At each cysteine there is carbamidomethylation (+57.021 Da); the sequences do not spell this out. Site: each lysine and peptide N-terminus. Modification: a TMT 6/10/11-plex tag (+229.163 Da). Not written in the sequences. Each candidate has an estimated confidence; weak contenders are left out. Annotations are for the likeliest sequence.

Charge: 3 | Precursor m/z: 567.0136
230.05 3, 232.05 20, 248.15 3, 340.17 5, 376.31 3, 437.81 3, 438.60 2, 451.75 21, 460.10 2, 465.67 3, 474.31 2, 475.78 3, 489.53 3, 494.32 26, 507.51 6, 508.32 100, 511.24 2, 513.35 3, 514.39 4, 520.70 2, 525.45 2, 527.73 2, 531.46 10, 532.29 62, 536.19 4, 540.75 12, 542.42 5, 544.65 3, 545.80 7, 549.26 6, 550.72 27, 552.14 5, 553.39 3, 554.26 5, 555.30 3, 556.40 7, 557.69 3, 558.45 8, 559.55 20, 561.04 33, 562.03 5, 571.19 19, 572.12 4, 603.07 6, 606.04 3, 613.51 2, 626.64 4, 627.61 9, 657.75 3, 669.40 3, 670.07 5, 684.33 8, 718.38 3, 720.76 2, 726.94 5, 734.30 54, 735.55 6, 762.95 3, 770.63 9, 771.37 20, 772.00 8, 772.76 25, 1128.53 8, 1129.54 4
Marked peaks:
* 232.05 = y2
* 474.31 = y4
* 571.19 = y5
* 684.33 = y6
* 451.75 = b5++
* 508.32 = b6++
* 1128.53 = b7
* 613.51 = b8++
* 670.07 = b9++
* 734.30 = b10++
* 762.95 = b11++
* 771.37 = b4-NH3
* 561.04 = prec-H2O+++
* 572.12 = y5 isotope
* 1129.54 = b7 isotope
Hits:
1) KGGSNLIPLEGR (firm, 99%)
Modified residues: only the fixed ones | Error: -0.3 ppm | Intensity explained: 46% | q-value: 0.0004 | Protein: Exocyst complex component 7 (Exoc7, O35250) | Observed mass: 1698.019 Da | Residues whose order the peaks leave open: K1-N5

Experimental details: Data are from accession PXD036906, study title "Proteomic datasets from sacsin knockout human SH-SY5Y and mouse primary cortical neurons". Organism of origin: Mus musculus. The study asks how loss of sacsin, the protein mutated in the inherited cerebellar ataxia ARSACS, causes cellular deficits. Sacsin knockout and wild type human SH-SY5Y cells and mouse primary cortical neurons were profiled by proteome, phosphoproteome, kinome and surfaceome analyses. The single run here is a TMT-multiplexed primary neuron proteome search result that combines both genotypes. For digestion, trypsin was used. The experiment used CID for fragmentation. Fragments were measured at unit resolution, so match them within 0.5 m/z.